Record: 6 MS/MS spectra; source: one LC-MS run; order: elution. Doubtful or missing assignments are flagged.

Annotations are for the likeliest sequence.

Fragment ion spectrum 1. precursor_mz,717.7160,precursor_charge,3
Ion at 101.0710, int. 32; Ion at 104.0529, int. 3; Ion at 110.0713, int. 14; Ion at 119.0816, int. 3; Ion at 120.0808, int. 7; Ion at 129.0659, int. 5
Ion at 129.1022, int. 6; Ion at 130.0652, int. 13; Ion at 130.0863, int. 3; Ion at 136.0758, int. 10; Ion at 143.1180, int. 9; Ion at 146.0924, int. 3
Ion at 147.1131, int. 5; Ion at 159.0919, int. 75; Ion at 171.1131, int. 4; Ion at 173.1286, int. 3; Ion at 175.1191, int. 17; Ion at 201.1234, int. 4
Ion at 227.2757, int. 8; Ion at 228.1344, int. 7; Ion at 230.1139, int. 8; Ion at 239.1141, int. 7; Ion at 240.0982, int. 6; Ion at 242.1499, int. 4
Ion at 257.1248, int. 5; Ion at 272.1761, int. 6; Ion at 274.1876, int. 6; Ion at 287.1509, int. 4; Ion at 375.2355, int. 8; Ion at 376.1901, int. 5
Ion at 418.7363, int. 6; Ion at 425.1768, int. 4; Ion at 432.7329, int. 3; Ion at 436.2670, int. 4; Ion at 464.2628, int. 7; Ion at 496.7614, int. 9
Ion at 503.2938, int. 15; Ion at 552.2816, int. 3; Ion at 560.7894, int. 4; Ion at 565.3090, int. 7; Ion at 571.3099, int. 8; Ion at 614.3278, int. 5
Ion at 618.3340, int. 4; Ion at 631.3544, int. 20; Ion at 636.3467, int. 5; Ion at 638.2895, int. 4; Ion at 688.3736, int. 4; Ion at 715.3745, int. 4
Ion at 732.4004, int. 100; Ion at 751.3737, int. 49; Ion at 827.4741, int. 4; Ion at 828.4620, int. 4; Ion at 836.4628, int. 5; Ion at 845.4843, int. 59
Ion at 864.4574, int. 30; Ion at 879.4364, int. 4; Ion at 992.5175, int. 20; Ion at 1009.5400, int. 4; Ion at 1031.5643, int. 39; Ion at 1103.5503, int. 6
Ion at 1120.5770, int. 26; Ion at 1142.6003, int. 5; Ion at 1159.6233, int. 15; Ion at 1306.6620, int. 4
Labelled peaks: 175.1191 (y1); 274.1876 (y2); 375.2355 (y3); 503.2938 (y4); 631.3544 (y5); 732.4004 (y6); 845.4843 (y7); 1031.5643 (y8); 1159.6233 (y9); 228.1344 (b2); 464.2628 (b4); 565.3090 (b5); 636.3467 (b6); 751.3737 (b7); 376.1901 (b7(2+)); 864.4574 (b8); 432.7329 (b8(2+)); 992.5175 (b9); 496.7614 (b9(2+)); 1120.5770 (b10); 560.7894 (b10(2+)); 1306.6620 (b11); 614.3278 (y5-NH3); 715.3745 (y6-NH3); 827.4741 (y7-H2O); 828.4620 (y7-NH3); 1142.6003 (y9-NH3); 571.3099 (y9-H2O(2+)); 618.3340 (b6-H2O); 1103.5503 (b10-NH3); 552.2816 (b10-NH3(2+)); 436.2670 (a4); 836.4628 (a8); 173.1286 (internal-TV-CO); 201.1234 (internal-TV); 230.1139 (internal-TQ); 239.1141 (internal-HT); 242.1499 (internal-IQ); 257.1248 (internal-QQ); 425.1768 (internal-HTAD); 101.0710 (imm(Q)); 110.0713 (imm(H)); 159.0919 (imm(W))
Best match: INVHTADIQQWITQQTVR
ID confidence: 0.50
Also possible: INVHTADIQQWLTQQTVR - 0.50
I/L variants: identical fragment masses.

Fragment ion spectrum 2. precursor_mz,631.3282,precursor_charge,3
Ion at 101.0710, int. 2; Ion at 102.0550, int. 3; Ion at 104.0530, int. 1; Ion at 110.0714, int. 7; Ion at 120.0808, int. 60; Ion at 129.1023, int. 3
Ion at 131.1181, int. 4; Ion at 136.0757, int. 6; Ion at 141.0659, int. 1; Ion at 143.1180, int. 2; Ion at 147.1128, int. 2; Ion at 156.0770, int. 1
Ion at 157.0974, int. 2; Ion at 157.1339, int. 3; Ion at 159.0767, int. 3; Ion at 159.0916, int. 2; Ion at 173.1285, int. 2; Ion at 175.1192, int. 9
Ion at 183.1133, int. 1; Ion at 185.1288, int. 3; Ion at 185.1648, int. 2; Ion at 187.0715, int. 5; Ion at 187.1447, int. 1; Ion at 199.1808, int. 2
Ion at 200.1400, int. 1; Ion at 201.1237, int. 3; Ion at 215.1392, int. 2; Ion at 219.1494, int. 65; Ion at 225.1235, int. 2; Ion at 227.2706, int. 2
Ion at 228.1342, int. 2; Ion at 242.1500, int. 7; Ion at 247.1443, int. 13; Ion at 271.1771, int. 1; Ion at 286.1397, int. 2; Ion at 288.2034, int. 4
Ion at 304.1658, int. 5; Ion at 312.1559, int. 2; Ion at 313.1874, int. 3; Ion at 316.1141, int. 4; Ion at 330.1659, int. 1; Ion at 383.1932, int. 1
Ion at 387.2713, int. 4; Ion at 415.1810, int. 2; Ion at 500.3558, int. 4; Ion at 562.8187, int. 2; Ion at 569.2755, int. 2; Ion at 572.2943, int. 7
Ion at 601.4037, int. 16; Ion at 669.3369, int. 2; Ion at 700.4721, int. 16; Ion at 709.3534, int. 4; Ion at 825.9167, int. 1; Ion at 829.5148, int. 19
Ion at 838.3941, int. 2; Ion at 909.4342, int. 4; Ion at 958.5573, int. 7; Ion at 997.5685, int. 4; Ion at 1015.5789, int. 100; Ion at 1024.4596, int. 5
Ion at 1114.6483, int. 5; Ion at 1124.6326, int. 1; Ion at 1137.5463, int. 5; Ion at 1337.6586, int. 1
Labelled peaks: 175.1192 (y1); 572.2943 (y4); 709.3534 (y5); 838.3941 (y6); 909.4342 (y7); 1024.4596 (y8); 1137.5463 (y9); 569.2755 (y9(2+)); 1337.6586 (y11); 669.3369 (y11(2+)); 825.9167 (y14(2+)); 242.1500 (b2); 313.1874 (b3); 225.1235 (b2-NH3); 101.0710 (imm(Q)); 102.0550 (imm(E)); 110.0714 (imm(H)); 159.0916 (imm(W))
Best match: IQALESILDAEHPNWR
ID confidence: 0.90
PTMs: none
Precursor mass error: +2.1 ppm
Residues whose order the peaks leave open: I1-Q2, L4-E5, S6-I7, P13-W15
Probably co-isolated: FVGEEVTLVLR, charge 2, m/z 631.36; its peaks: 247.1443 (b2); 288.2034 (y2); 304.1658 (b3); 387.2713 (y3); 500.3558 (y4); 601.4037 (y5); 700.4721 (y6); 829.5148 (y7); 958.5573 (y8); 1015.5789 (y9); 1114.6483 (y10)

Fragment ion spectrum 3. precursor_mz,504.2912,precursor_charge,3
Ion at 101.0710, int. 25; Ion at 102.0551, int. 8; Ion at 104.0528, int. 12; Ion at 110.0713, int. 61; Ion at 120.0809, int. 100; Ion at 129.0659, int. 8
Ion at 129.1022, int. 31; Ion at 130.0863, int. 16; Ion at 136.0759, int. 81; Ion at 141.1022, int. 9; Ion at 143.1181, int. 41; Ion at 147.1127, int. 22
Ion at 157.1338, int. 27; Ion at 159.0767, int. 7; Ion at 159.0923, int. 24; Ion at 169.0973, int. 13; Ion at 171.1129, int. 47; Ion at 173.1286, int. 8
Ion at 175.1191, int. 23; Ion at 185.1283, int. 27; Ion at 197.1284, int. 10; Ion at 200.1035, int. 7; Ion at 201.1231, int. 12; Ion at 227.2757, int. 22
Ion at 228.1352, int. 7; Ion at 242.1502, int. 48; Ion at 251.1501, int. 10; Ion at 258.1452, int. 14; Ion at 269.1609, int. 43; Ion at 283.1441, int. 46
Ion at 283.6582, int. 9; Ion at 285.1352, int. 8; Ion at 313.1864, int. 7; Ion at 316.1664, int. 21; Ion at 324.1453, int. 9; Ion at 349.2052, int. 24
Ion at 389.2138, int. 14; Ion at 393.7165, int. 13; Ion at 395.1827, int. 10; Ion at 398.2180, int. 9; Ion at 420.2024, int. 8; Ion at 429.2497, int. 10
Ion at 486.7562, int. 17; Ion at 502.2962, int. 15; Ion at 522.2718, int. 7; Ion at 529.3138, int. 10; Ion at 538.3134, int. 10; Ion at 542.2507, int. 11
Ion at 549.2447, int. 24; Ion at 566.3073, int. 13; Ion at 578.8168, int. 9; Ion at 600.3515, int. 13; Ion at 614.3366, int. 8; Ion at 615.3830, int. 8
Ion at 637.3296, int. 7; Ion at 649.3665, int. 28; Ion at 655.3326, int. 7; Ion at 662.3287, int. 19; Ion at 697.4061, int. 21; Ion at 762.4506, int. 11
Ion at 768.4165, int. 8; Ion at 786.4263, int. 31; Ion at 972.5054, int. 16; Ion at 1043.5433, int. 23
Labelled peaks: 147.1127 (y1); 389.2138 (y3); 502.2962 (y4); 649.3665 (y5); 786.4263 (y6); 393.7165 (y6(2+)); 972.5054 (y7); 486.7562 (y7(2+)); 1043.5433 (y8); 522.2718 (y8(2+)); 578.8168 (y9(2+)); 614.3366 (y10(2+)); 171.1129 (b2); 129.1022 (y1-H2O); 130.0863 (y1-NH3); 258.1452 (y2-NH3); 143.1181 (a2); 157.1338 (internal-LA-CO); 185.1283 (internal-LA); 228.1352 (internal-IN); 242.1502 (internal-GLA); 285.1352 (internal-HF); 324.1453 (internal-WH); 395.1827 (internal-AWH); 398.2180 (internal-HFI); 542.2507 (internal-AWHF); 101.0710 (imm(Q)); 110.0713 (imm(H)); 120.0809 (imm(F)); 159.0923 (imm(W))
Best match: IGLALAWHFINQK
ID confidence: 0.35
Also possible: IGLAIAWHFLNQK - 0.30; IGLALAWHFLNQK - 0.30
I/L variants: identical fragment masses.

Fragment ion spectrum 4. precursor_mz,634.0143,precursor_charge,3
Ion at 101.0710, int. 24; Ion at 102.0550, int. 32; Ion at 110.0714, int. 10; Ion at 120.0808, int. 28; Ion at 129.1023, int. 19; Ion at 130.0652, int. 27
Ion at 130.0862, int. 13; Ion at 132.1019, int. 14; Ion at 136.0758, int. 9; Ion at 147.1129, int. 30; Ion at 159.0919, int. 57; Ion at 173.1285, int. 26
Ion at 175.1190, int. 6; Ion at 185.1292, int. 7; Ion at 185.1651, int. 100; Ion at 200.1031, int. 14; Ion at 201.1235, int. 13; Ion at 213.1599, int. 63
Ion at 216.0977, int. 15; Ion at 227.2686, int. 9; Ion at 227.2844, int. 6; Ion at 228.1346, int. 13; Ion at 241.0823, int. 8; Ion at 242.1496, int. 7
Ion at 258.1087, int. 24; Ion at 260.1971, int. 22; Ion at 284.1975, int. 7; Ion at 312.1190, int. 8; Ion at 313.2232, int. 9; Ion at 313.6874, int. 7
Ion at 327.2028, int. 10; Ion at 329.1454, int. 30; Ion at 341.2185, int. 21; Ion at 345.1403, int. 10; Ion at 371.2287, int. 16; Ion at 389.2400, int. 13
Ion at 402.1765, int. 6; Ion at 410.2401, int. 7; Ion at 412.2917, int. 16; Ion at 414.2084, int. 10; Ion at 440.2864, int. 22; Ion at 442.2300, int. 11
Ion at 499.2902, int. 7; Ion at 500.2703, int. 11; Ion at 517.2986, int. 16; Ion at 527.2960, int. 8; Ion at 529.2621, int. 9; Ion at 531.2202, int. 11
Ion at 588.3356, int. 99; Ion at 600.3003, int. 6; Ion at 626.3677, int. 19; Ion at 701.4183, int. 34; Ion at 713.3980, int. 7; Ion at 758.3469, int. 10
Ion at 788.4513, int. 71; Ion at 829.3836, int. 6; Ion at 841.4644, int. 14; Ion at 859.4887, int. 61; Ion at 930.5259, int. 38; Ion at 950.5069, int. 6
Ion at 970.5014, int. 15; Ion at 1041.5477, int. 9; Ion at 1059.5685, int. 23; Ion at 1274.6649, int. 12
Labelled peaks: 147.1129 (y1); 260.1971 (y2); 389.2400 (y3); 517.2986 (y4); 588.3356 (y5); 701.4183 (y6); 788.4513 (y7); 859.4887 (y8); 930.5259 (y9); 1059.5685 (y10); 1274.6649 (y12); 213.1599 (b2); 284.1975 (b3); 341.2185 (b4); 440.2864 (b5); 626.3677 (b6); 713.3980 (b7); 841.4644 (b8); 970.5014 (b9); 129.1023 (y1-H2O); 130.0862 (y1-NH3); 371.2287 (y3-H2O); 499.2902 (y4-H2O); 500.2703 (y4-NH3); 185.1651 (a2); 313.2232 (a4); 412.2917 (a5); 950.5069 (prec(2+)); 173.1285 (internal-SI-CO); 185.1292 (internal-LA); 200.1031 (internal-AQ); 201.1235 (internal-SI); 216.0977 (internal-SQ); 228.1346 (internal-AGV); 242.1496 (internal-LAG); 258.1087 (internal-QE); 329.1454 (internal-QEA); 345.1403 (internal-SQE); 402.1765 (internal-WSQ); 442.2300 (internal-IAQE); 531.2202 (internal-WSQE); 101.0710 (imm(Q)); 102.0550 (imm(E)); 159.0919 (imm(W))
Best match: VLAGVWSQEAASIAQEIK
ID confidence: 0.99
PTMs: none
Precursor mass error: +5.7 ppm
Residues whose order the peaks leave open: V1-L2

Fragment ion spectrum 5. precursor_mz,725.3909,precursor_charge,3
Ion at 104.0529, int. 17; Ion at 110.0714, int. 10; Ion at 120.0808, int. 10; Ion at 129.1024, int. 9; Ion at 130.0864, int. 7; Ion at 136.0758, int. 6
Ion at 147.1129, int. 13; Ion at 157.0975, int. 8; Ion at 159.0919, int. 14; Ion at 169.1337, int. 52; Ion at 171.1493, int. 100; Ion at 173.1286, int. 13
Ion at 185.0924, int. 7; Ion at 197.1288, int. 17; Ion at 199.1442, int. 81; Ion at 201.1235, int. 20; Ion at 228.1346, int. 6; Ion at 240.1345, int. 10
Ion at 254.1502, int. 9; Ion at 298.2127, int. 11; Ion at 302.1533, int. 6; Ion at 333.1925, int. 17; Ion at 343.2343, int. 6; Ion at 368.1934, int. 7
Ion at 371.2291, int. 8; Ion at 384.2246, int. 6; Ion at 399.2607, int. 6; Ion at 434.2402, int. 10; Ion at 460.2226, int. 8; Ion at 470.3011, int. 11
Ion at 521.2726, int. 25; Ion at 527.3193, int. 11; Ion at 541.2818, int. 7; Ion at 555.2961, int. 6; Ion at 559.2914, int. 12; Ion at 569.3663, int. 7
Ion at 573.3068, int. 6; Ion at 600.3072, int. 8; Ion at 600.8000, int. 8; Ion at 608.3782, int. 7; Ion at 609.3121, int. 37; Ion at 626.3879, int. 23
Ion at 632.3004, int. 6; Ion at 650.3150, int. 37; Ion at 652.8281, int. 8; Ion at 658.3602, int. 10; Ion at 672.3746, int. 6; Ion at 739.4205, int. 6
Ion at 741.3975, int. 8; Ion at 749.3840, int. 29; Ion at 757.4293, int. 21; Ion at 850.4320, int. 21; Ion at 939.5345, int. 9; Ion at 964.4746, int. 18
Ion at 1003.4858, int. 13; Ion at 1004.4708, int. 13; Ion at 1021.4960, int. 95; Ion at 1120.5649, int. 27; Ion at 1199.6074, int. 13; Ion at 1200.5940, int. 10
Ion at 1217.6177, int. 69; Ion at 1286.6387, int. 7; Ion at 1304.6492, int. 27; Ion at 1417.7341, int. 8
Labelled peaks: 147.1129 (y1); 333.1925 (y2); 434.2402 (y3); 521.2726 (y4); 650.3150 (y5); 749.3840 (y6); 850.4320 (y7); 964.4746 (y8); 1021.4960 (y9); 1120.5649 (y10); 1217.6177 (y11); 609.3121 (y11(2+)); 1304.6492 (y12); 652.8281 (y12(2+)); 1417.7341 (y13); 199.1442 (b2); 298.2127 (b3); 399.2607 (b4); 569.3663 (b6); 626.3879 (b7); 757.4293 (b8); 129.1024 (y1-H2O); 130.0864 (y1-NH3); 632.3004 (y5-H2O); 1003.4858 (y9-H2O); 1004.4708 (y9-NH3); 1199.6074 (y11-H2O); 1200.5940 (y11-NH3); 600.3072 (y11-H2O(2+)); 600.8000 (y11-NH3(2+)); 1286.6387 (y12-H2O); 608.3782 (b7-H2O); 739.4205 (b8-H2O); 939.5345 (b10-H2O); 171.1493 (a2); 157.0975 (internal-VG); 169.1337 (internal-PV-CO); 173.1286 (internal-VT-CO); 185.0924 (internal-SP); 197.1288 (internal-PV); 201.1235 (internal-VT); 228.1346 (internal-GLG); 254.1502 (internal-PVG); 302.1533 (internal-LGM); 368.1934 (internal-PVGN); 371.2291 (internal-VTGL); 104.0529 (imm(M)); 159.0919 (imm(W))
Best match: VVVTGLGMLSPVGNTVESTWK
ID confidence: 0.99
PTMs: none
Precursor mass error: +2.6 ppm
Residues whose order the peaks leave open: G5-L6

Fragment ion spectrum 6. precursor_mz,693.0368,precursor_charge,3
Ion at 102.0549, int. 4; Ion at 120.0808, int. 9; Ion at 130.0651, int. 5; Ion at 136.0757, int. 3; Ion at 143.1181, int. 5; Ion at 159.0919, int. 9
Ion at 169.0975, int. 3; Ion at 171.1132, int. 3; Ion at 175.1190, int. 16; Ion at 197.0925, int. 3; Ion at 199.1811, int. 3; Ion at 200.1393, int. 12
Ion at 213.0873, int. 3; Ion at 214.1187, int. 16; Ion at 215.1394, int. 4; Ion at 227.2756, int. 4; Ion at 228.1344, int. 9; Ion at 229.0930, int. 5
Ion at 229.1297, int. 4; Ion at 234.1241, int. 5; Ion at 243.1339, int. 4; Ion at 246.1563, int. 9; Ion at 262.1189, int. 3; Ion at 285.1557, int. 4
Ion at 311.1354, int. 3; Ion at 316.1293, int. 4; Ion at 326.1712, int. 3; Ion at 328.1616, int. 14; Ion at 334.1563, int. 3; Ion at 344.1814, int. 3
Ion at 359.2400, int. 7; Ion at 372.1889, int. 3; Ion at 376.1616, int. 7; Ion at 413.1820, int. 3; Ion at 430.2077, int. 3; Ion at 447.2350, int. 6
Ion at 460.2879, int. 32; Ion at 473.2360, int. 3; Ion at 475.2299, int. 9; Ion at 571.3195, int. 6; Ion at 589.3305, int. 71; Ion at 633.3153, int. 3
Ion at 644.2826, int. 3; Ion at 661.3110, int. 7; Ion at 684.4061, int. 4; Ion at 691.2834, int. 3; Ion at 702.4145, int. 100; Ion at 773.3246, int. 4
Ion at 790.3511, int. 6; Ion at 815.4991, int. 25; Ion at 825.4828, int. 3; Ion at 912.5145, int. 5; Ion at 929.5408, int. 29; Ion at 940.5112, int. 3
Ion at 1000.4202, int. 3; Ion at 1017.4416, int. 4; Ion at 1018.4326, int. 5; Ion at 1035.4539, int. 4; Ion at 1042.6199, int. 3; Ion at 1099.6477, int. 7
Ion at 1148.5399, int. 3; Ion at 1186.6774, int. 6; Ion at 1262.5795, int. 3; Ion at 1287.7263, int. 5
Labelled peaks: 175.1190 (y1); 246.1563 (y2); 359.2400 (y3); 460.2879 (y4); 589.3305 (y5); 702.4145 (y6); 815.4991 (y7); 929.5408 (y8); 1042.6199 (y9); 1099.6477 (y10); 1186.6774 (y11); 1287.7263 (y12); 214.1187 (b2); 328.1616 (b3); 475.2299 (b4); 661.3110 (b5); 790.3511 (b6); 1035.4539 (b9); 1148.5399 (b10); 1262.5795 (b11); 229.1297 (y2-NH3); 571.3195 (y5-H2O); 684.4061 (y6-H2O); 912.5145 (y8-NH3); 197.0925 (b2-NH3); 311.1354 (b3-NH3); 644.2826 (b5-NH3); 773.3246 (b6-NH3); 1017.4416 (b9-H2O); 1018.4326 (b9-NH3); 447.2350 (a4); 633.3153 (a5); 143.1181 (internal-GL-CO); 171.1132 (internal-GL); 200.1393 (internal-LN-CO); 215.1394 (internal-TL); 228.1344 (internal-LN); 229.0930 (internal-NN); 234.1241 (internal-NF-CO); 243.1339 (internal-LE); 262.1189 (internal-NF); 285.1557 (internal-GLN); 316.1293 (internal-WE); 326.1712 (internal-LET-H2O); 334.1563 (internal-FW); 344.1814 (internal-LET); 372.1889 (internal-SGLN); 376.1616 (internal-NNF); 102.0549 (imm(E)); 120.0808 (imm(F)); 159.0919 (imm(W))
Best match: VNNFWETSGLNILETLAR
ID confidence: 0.90
PTMs: none
Precursor mass error: +11.8 ppm
Residues whose order the peaks leave open: V1-N2

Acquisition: Digestion protease: trypsin. The spectra were recorded with HCD fragmentation.